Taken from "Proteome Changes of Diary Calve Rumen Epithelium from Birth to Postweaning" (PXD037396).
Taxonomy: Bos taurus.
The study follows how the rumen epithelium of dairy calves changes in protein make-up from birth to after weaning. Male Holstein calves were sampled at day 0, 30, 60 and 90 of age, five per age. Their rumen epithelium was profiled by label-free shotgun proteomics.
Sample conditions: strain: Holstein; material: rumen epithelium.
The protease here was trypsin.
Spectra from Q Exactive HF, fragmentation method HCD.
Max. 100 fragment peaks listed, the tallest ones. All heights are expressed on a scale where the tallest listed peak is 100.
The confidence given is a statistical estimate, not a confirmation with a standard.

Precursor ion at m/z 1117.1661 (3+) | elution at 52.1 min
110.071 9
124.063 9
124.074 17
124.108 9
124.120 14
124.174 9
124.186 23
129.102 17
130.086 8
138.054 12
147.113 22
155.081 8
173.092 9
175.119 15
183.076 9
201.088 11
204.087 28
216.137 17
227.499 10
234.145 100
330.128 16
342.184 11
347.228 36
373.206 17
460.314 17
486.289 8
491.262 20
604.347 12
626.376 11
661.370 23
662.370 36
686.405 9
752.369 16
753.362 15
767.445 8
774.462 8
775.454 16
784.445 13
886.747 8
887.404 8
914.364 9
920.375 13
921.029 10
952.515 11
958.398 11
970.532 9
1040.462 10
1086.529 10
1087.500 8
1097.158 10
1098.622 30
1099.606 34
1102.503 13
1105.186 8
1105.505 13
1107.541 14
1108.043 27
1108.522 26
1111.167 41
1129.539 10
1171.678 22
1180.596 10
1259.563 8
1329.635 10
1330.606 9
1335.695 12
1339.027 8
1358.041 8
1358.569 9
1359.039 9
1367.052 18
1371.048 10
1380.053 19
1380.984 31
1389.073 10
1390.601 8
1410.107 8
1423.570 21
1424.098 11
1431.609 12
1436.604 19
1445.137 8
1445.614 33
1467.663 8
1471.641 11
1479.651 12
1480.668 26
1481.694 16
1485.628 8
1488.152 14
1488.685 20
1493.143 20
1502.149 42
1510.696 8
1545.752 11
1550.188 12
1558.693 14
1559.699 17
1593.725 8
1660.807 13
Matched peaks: 147.113 y1, 234.145 y2, 347.228 y3, 460.314 y4, 1335.695 y15, 1510.696 y29(2+), 201.088 b2, 330.128 b3, 1389.073 b27(2+), 1445.614 b28(2+), 1502.149 b29(2+), 1558.693 b30(2+), 129.102 y1-H2O, 130.086 y1-NH3, 216.137 y2-H2O, 183.076 b2-H2O, 1380.053 b27-H2O(2+), 1436.604 b28-H2O(2+), 1493.143 b29-H2O(2+), 1550.188 b30-NH3(2+), 173.092 a2, 1111.167 prec-H2O(3+), 110.071 imm H
Match: EAESC[Carbamidomethyl]DC[Carbamidomethyl]LQGFQLTHSLGGGTGSGMGTLLISK with a calcium ion in place of two protons (+37.947 Da) (unlocalised)
Confidence: 40%
Not ruled out: another sequence or form (prob. 60%)